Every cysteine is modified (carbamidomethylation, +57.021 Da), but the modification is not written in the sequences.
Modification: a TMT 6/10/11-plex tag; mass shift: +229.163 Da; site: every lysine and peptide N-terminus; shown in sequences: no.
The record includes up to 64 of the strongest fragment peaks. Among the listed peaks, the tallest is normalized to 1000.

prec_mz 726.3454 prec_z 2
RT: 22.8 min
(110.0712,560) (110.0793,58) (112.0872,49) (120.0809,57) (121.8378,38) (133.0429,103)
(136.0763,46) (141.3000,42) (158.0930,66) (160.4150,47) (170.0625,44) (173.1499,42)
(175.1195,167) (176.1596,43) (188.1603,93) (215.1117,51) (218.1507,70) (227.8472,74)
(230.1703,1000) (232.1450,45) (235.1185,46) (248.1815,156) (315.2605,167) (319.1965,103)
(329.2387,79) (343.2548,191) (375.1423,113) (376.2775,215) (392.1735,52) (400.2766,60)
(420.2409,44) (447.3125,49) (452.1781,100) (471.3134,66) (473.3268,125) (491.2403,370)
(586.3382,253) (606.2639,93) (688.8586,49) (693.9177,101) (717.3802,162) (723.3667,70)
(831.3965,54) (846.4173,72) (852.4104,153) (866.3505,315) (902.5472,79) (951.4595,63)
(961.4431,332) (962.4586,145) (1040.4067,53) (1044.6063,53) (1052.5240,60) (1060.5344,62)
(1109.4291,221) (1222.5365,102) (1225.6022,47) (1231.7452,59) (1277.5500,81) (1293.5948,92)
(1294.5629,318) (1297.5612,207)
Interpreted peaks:
- 175.1195: y1
- 232.1450: y2
- 392.1735: y3
- 491.2403: y4
- 606.2639: y5
- 866.3505: y7
- 1109.4291: y10
- 343.2548: b1
- 400.2766: b2
- 471.3134: b3
- 586.3382: b4
- 717.3802: b5
- 846.4173: b6
- 961.4431: b7
- 1060.5344: b8
- 1277.5500: b10
- 158.0930: y1-NH3
- 215.1117: y2-NH3
- 375.1423: y3-NH3
- 315.2605: a1
- 112.0872: R-NH3 immonium
- 133.0429: C(cam) immonium
- 230.1703: intact tag
First choice: LGADMEDVCGR (prob. 99%)
Elemental formula: C55[13C]4H99N16[15N]O21S2 | Calculated mass: 1450.6747 Da | Precursor mass error: +1.0 ppm | Cleavages seen: 10 of 10 | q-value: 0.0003 | From protein: Apolipoprotein E (APOE, P02649) | Protein positions: 122-132 | Residues whose order the peaks leave open: none

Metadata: Origin (species): Homo sapiens. Experimental condition: material: vitreous humor. Protease used: trypsin. These are HCD spectra acquired on Orbitrap Exploris 480.